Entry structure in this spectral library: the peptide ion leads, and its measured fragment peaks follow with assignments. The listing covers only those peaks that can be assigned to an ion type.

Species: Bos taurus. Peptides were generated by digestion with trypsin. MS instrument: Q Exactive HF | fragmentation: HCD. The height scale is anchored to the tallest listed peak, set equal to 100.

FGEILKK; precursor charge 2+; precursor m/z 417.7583
120.08,100% <imm. F>
129.10,41% <y1-18>
130.09,14% <y1-17>
147.11,31% <y1>
177.10,11% <a2>
205.10,16% <b2>
275.21,14% <y2>
334.14,8% <b3>
388.29,8% <y3>
501.37,10% <y4>
630.42,8% <y5>
687.44,35% <y6>
Confidence: high

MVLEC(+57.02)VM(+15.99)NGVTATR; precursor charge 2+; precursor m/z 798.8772
175.12,100% <y1>
203.12,91% <a2>
231.12,70% <b2>
344.20,21% <b3>
448.25,32% <y4>
604.34,32% <y6>
718.39,23% <y7>
789.88,23% <parent-18^2+>
790.38,33% <parent-17^2+>
865.42,39% <y8>
964.48,27% <y9>
1060.52,25% <y10-64>
1124.53,24% <y10>
1189.57,22% <y11-64>
1253.57,21% <y11>
Confidence: high

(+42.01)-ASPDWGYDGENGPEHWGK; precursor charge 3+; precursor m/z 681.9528
110.07,71% <imm. H>
129.10,54% <y1-18>
136.08,61% <imm. Y>
147.11,73% <y1>
159.09,100% <imm. W>
201.09,40% <b2>
204.13,82% <y2>
300.12,60% <int(SPD)>
359.14,39% <int(DWG)>
377.18,30% <y6^2+>
390.21,86% <y3>
405.70,35% <y7^2+>
527.27,58% <y4>
638.26,31% <b6-18>
723.31,42% <y13^2+>
753.37,68% <y6>
810.39,82% <y7>
816.34,40% <y14^2+>
924.43,70% <y8>
1110.49,49% <y10>
1225.50,60% <y11>
Confidence: high